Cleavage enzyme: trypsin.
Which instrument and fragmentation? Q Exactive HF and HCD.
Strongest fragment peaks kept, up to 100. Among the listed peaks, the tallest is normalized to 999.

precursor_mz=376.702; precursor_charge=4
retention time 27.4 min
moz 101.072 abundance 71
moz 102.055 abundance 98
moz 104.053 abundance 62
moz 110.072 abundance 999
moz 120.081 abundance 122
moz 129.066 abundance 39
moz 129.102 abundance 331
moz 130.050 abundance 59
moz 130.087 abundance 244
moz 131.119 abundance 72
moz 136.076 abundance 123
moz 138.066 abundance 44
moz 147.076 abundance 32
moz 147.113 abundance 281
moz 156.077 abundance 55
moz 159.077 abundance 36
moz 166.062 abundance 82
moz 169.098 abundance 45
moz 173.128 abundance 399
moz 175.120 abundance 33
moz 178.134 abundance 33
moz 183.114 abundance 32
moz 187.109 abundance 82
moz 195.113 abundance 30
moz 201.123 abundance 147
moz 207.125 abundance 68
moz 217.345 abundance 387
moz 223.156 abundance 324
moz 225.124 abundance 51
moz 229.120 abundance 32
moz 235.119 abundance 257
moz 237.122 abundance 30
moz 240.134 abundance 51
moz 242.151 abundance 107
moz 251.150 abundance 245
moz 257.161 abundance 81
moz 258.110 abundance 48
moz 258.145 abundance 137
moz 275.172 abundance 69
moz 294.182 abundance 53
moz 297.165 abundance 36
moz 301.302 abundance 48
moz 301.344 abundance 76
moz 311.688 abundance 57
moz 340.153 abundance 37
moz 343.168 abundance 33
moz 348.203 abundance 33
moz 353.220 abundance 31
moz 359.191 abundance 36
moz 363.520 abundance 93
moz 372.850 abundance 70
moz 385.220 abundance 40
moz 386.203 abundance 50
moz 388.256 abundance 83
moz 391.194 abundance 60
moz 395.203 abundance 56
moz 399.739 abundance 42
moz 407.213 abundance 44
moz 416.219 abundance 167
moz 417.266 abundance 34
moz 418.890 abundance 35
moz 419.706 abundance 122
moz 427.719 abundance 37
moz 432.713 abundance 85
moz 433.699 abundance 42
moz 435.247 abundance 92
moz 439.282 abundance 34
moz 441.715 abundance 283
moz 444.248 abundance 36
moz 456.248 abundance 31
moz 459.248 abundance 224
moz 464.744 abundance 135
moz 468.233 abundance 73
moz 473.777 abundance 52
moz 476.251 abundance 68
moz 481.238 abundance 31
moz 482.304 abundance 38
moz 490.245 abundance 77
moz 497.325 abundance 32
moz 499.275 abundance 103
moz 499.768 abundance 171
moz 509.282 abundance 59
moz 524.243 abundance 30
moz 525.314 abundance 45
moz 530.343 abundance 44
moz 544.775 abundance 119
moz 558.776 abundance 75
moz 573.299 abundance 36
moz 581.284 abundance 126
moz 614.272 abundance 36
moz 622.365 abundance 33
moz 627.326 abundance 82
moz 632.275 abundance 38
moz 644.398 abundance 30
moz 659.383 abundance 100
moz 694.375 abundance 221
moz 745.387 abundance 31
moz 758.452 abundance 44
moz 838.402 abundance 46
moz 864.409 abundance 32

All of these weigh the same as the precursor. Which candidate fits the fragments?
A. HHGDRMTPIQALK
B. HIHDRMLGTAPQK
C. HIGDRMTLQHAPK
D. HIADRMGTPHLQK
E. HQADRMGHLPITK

D
Compare the matched b and y ions: 3 for A, 5 for B, 4 for C, 15 for D and 2 for E.

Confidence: 99%
Interpreted peaks: immonium H (110.072), y1-H2O (129.102), a2 (223.156), b8++ (441.715), y1 (147.113), b2 (251.150), y1-NH3 (130.087), y2-NH3 (258.145), b8-H2O++ (432.713), y3 (388.256), y11++ (627.326), y2-H2O (257.161), b9++ (490.245), b10++ (558.776), immonium Q (101.072), b10+++ (372.850), y2 (275.172), immonium M (104.053), b7++ (391.194), y5++ (311.688), y4 (525.314), b5++ (297.165), y5 (622.365), int(PHL) (348.203), b8-H2O (864.409), y8++ (456.248), b9-H2O++ (481.238)